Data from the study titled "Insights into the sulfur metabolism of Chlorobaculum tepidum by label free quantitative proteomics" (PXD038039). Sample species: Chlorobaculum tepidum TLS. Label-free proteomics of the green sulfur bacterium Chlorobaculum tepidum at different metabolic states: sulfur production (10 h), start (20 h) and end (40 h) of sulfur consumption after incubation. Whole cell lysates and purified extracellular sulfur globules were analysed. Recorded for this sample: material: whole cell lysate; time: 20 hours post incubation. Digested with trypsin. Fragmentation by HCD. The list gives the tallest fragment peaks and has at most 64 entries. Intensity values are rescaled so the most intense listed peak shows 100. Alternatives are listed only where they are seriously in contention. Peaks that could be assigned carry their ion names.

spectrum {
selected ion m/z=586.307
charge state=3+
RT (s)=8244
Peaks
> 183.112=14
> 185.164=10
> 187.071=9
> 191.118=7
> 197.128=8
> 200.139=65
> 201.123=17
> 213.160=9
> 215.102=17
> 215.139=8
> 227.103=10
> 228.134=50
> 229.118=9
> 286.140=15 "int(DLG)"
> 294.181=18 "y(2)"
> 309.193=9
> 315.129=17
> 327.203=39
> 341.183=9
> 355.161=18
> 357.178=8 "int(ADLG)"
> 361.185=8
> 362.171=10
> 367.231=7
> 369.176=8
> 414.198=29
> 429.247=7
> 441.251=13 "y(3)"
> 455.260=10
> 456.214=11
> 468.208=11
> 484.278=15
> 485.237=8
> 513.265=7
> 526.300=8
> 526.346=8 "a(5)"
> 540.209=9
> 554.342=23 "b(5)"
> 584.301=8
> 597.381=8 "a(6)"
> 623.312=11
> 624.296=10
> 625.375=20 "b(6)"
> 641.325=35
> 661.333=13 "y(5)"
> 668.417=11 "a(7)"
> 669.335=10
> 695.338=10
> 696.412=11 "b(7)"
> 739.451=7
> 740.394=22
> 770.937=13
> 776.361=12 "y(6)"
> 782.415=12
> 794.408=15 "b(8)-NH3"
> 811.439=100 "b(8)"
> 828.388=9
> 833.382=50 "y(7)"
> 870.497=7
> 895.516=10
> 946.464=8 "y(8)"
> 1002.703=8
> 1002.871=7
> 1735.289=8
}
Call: VRLNAAADLGN(deam)GYFFK
P(correct): 99%
Formula: C81H121N21O23; Theoretical neutral mass: 1755.8944 Da; Backbone bonds with an ion: 9 of 15; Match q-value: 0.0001; Source protein: Uncharacterized protein (CT1804, Q8KBI3); Organism: Chlorobaculum tepidum; Measured neutral mass: 1755.899 Da